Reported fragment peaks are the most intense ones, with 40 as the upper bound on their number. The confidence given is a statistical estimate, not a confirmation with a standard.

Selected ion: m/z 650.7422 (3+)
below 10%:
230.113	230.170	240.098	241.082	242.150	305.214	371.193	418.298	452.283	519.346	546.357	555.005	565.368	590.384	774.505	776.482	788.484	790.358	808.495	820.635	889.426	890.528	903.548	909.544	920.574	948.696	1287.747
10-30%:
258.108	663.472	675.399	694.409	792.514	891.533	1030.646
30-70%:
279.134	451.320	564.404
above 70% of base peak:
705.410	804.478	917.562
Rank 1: [TMTpro]-TLADVLIQEVIK[TMTpro]
Confidence: 99%
Chemical formula: C77[13C]14H158N16[15N]4O25 | Precursor error: -0.5 ppm | Explained intensity: 77% | Cleavages seen: 10 of 11 | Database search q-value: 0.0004 | Source protein: Inositol polyphosphate 1-phosphatase (INPP1, A0A9F3VZU1) | Taxon: Python bivittatus | Measured neutral mass: 1949.205 Da | Stretches of unproven order: T1-L2
Interpreted peaks: internal-QE-CO 230.113, internal-QE-H2O 240.098, internal-IQ 242.150, internal-QE 258.108, whole tag 305.214, internal-IQE 371.193, y1 451.320, b2 519.346, y2 564.404, b3 590.384, y3 663.472, b4 705.410, y4-H2O 774.505, a5 776.482, y4 792.514, b5 804.478, y5-NH3 903.548, b6 917.562, y5 920.574, b7 1030.646, b9 1287.747

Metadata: This one is from Python bivittatus. Conditions of this sample: material: heart ventricle tissue; mixed: pooled feeding timepoints (TMT multiplex). Protease used: trypsin. The peptides were measured on Q Exactive HF-X. The software merged each recognised isotope cluster into one peak at charge 1.